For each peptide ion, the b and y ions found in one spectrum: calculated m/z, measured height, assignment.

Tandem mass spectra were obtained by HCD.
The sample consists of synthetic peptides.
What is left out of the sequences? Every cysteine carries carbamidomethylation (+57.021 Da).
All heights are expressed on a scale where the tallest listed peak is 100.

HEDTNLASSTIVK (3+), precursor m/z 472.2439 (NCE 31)
	147.113, 23% "y1"
	242.095, 1% "b4 2+"
	246.181, 19% "y2"
	267.109, 22% "b2"
	299.117, 5% "b5 2+"
	317.692, 1% "y6 2+"
	355.659, 5% "b6 2+"
	359.265, 4% "y3"
	382.136, 9% "b3"
	391.177, 8% "b7 2+"
	460.313, 6% "y4"
	483.183, 20% "b4"
	528.733, 1% "b10 2+"
	547.345, 12% "y5"
	585.275, 1% "b11 2+"
	597.226, 100% "b5"
	634.377, 86% "y6"
	705.414, 41% "y7"
	710.310, 30% "b6"
	781.348, 2% "b7"
	818.498, 3% "y8"
	868.380, 1% "b8"

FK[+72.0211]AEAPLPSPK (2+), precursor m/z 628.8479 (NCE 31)
	147.113, 98% "y1"
	244.166, 54% "y2"
	271.171, 15% "y5 2+"
	331.198, 10% "y3"
	348.192, 52% "b2"
	419.229, 63% "b3"
	428.250, 67% "y4"
	455.256, 23% "y9 2+"
	541.334, 40% "y5"
	548.271, 3% "b4"
	555.314, 15% "y10 2+"
	638.387, 14% "y6"
	709.424, 14% "y7"
	829.445, 12% "b7"
	838.467, 28% "y8"
	909.504, 100% "y9"

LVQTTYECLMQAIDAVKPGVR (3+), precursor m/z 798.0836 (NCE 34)
	175.119, 18% "y1"
	213.160, 27% "b2"
	331.209, 3% "y3"
	341.218, 22% "b3"
	363.735, 2% "y7 2+"
	421.248, 4% "y8 2+"
	428.262, 100% "y4"
	442.266, 8% "b4"
	477.790, 4% "y9 2+"
	513.309, 3% "y10 2+"
	556.357, 43% "y5"
	577.338, 7% "y11 2+"
	642.858, 14% "y12 2+"
	655.425, 20% "y6"
	699.400, 11% "y13 2+"
	726.462, 43% "y7"
	779.416, 24% "y14 2+"
	835.420, 5% "b7"
	841.489, 75% "y8"
	843.937, 20% "y15 2+"
	925.469, 16% "y16 2+"
	954.573, 48% "y9"
	975.992, 15% "y17 2+"
	1025.610, 62% "y10"
	1026.516, 17% "y18 2+"
	1090.546, 9% "y19 2+"
	1153.669, 44% "y11"
	1284.709, 46% "y12"
	1397.793, 14% "y13"
	1557.824, 12% "y14"
	1686.867, 4% "y15"

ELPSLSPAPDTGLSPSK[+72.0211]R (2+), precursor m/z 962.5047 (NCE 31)
	175.119, 64% "y1"
	243.134, 14% "b2"
	340.187, 8% "b3"
	375.235, 2% "y2"
	427.219, 12% "b4"
	462.267, 1% "y3"
	559.320, 19% "y4"
	565.296, 16% "y10 2+"
	600.815, 3% "y11 2+"
	627.335, 9% "b6"
	646.352, 18% "y5"
	649.341, 13% "y12 2+"
	692.857, 12% "y13 2+"
	724.388, 1% "b7"
	759.436, 3% "y6"
	795.425, 2% "b8"
	816.457, 3% "y7"
	841.441, 33% "y16 2+"
	892.477, 1% "b9"
	897.983, 1% "y17 2+"
	917.505, 21% "y8"
	1007.504, 1% "b10"
	1032.532, 3% "y9"
	1129.585, 52% "y10"
	1165.573, 1% "b12"
	1200.622, 6% "y11"
	1297.675, 100% "y12"
	1384.707, 32% "y13"
	1497.791, 6% "y14"
	1584.823, 3% "y15"
	1681.875, 3% "y16"

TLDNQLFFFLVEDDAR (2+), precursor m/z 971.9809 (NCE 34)
	175.119, 13% "y1"
	215.139, 14% "b2"
	246.156, 48% "y2"
	330.166, 10% "b3"
	361.183, 22% "y3"
	444.209, 11% "b4"
	476.210, 12% "y4"
	572.267, 13% "b5"
	605.253, 18% "y5"
	685.352, 5% "b6"
	686.351, 2% "y11 2+"
	704.321, 23% "y6"
	817.405, 27% "y7"
	964.473, 50% "y8"
	1111.542, 73% "y9"
	1258.610, 100% "y10"
	1371.694, 45% "y11"
	1499.753, 9% "y12"
	1613.796, 5% "y13"
	1728.823, 7% "y14"

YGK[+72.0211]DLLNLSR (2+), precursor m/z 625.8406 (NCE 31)
	175.119, 15% "y1"
	221.092, 11% "b2"
	262.151, 22% "y2"
	358.227, 1% "y6 2+"
	375.235, 15% "y3"
	421.208, 40% "b3"
	489.278, 43% "y4"
	515.798, 8% "y8 2+"
	536.235, 15% "b4"
	544.309, 1% "y9 2+"
	602.362, 46% "y5"
	649.319, 4% "b5"
	715.446, 39% "y6"
	762.403, 2% "b6"
	830.473, 100% "y7"
	876.446, 1% "b7"
	989.530, 1% "b8"
	1030.589, 17% "y8"
	1087.611, 35% "y9"

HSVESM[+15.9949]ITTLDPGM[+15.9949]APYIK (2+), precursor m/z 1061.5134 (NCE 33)
	147.113, 27% "y1"
	225.098, 29% "b2"
	260.197, 13% "y2"
	453.209, 23% "b4"
	520.313, 65% "y4"
	892.460, 100% "y8"
	1115.540, 22% "b10"
	1230.567, 34% "b11"
	1322.666, 16% "y12"

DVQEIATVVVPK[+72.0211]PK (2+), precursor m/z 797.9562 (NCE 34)
	147.113, 10% "y1"
	215.103, 16% "b2"
	244.166, 27% "y2"
	343.161, 30% "b3"
	444.282, 6% "y3"
	470.297, 3% "y8 2+"
	472.204, 58% "b4"
	541.334, 100% "y4"
	585.288, 11% "b5"
	640.403, 24% "y5"
	656.325, 4% "b6"
	739.471, 29% "y6"
	757.373, 3% "b7"
	838.540, 12% "y7"
	939.587, 31% "y8"
	1010.624, 46% "y9"
	1123.708, 15% "y10"
	1252.751, 8% "y11"

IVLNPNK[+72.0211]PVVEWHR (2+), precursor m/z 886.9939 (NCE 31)
	175.119, 53% "y1"
	213.160, 50% "b2"
	312.178, 35% "y2"
	326.244, 13% "b3"
	440.287, 5% "b4"
	461.748, 4% "y7 2+"
	498.257, 22% "y3"
	561.806, 5% "y8 2+"
	618.828, 2% "y9 2+"
	627.300, 14% "y4"
	638.369, 2% "b11 2+"
	667.354, 25% "y10 2+"
	724.376, 3% "y11 2+"
	726.368, 3% "y5"
	780.918, 5% "y12 2+"
	825.437, 2% "y6"
	830.452, 1% "y13 2+"
	851.499, 2% "b7"
	922.489, 100% "y7"
	1122.605, 9% "y8"
	1236.648, 3% "y9"
	1333.701, 30% "y10"
	1447.744, 6% "y11"
	1560.828, 7% "y12"

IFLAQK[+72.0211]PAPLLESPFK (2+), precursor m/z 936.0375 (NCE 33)
	147.113, 14% "y1"
	261.160, 50% "b2"
	294.181, 7% "y2"
	374.244, 15% "b3"
	391.234, 13% "y3"
	445.281, 7% "b4"
	478.266, 21% "y4"
	607.309, 10% "y5"
	930.529, 34% "y8"
	1098.619, 100% "y10"
	1298.735, 18% "y11"

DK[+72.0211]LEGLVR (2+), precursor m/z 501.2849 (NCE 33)
	175.119, 16% "y1"
	274.187, 5% "y2"
	316.150, 40% "b2"
	387.271, 3% "y3"
	429.234, 9% "b3"
	443.771, 1% "y7 2+"
	444.293, 37% "y4"
	573.336, 67% "y5"
	686.420, 100% "y6"
	886.536, 1% "y7"

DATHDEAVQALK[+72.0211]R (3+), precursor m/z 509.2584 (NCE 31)
	175.119, 28% "y1"
	187.071, 2% "b2"
	244.663, 6% "y3 2+"
	280.182, 2% "y4 2+"
	288.119, 2% "b3"
	335.127, 2% "b6 2+"
	344.211, 2% "y5 2+"
	370.646, 3% "b7 2+"
	375.235, 28% "y2"
	393.745, 1% "y6 2+"
	420.180, 4% "b8 2+"
	425.178, 8% "b4"
	484.209, 2% "b9 2+"
	488.319, 39% "y3"
	540.205, 11% "b5"
	559.356, 97% "y4"
	669.247, 29% "b6"
	687.415, 51% "y5"
	740.285, 100% "b7"
	786.483, 3% "y6"
	839.353, 27% "b8"
	967.412, 3% "b9"
	1038.449, 2% "b10"
	1101.590, 1% "y9"
	1151.533, 1% "b11"

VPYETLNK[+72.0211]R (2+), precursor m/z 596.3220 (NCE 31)
	175.119, 35% "y1"
	197.128, 49% "b2"
	360.192, 9% "b3"
	375.235, 10% "y2"
	489.278, 31% "y3"
	498.261, 6% "y7 2+"
	546.788, 100% "y8 2+"
	602.362, 19% "y4"
	703.410, 63% "y5"
	817.409, 4% "b7"
	832.452, 74% "y6"
	995.516, 86% "y7"
	1017.525, 1% "b8"
	1092.568, 34% "y8"